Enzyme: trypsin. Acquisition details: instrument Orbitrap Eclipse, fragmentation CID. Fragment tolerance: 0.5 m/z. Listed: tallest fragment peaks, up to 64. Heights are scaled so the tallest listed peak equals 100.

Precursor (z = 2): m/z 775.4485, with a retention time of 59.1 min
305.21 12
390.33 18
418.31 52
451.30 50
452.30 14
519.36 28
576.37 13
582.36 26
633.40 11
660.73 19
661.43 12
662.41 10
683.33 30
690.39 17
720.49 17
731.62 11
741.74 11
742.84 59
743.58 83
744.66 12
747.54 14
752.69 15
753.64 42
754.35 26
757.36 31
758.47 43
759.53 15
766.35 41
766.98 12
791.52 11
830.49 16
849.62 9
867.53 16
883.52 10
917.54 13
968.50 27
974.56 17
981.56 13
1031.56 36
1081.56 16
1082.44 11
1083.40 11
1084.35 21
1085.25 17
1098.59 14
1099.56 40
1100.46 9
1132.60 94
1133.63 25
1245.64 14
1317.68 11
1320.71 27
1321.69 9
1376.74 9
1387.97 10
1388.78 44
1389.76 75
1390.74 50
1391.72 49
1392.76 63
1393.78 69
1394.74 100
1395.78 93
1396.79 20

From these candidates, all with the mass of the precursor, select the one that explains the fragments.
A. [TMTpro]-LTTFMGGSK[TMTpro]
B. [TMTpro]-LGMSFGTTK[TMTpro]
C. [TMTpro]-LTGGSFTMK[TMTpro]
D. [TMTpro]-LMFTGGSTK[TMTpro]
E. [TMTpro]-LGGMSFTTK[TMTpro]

Option C, [TMTpro]-LTGGSFTMK[TMTpro].

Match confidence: 99%
Labelled peaks:
a1	390.33
b1	418.31
y1	451.30
y1 iso1	452.30
b2	519.36
b3	576.37
y2	582.36
b4	633.40
y3	683.33
b5	720.49
p-H2O^2	766.35
y4	830.49
b6	867.53
y5	917.54
b7	968.50
y6	974.56
y7	1031.56
b8-H2O	1081.56
b8-H2O iso1	1082.44
b8	1099.56
b8 iso1	1100.46
y8	1132.60
y8 iso1	1133.63